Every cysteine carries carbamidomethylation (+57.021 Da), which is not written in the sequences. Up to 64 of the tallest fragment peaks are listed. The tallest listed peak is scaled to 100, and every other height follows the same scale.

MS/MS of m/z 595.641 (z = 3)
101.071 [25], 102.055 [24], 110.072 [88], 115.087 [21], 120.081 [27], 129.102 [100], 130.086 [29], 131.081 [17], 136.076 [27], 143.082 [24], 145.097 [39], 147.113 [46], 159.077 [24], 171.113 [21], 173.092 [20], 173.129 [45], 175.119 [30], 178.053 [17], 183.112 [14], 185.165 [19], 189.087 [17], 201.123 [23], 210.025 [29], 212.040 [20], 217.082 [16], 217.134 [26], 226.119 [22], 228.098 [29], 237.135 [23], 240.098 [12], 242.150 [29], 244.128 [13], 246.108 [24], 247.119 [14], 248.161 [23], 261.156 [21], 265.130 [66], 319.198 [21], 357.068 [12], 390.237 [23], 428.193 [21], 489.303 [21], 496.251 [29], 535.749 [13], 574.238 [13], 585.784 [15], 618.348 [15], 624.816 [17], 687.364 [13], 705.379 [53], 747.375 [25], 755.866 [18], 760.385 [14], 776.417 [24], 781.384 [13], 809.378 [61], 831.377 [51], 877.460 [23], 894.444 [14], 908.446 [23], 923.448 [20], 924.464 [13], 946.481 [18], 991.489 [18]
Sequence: AALAHSEEVTASQ(+0.98)VAATK
Reliability: 99%
Could also be: none in contention
Modifications: deamidation on Q13; Chemical formula: C75H125N21O29; Explained intensity: 45%; Source protein: Plectin (PLEC, Q15149); Order taken from the database: L3-E8
Annotation: 102.055 immonium E, 110.072 immonium H, 115.087 a2, 129.102 y1-H2O, 130.086 y1-NH3, 143.082 b2, 147.113 y1, 226.119 internal AAT-H2O, 242.150 internal VAA, 244.128 internal AAT, 248.161 y2, 319.198 y3, 390.237 y4, 489.303 y5, 496.251 b10-H2O(2+), 618.348 y6, 687.364 y7-H2O, 705.379 y7, 776.417 y8, 781.384 a8, 809.378 b8, 877.460 y9, 908.446 b9, 991.489 b10-H2O

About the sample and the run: The sample analysed here came from Homo sapiens. Sample conditions: run type: fraction series; material: post-mortem brain tissue; clinical group: dementia; fraction: ERLIC fraction 05. The proteins had been digested by trypsin. Fragmentation by HCD.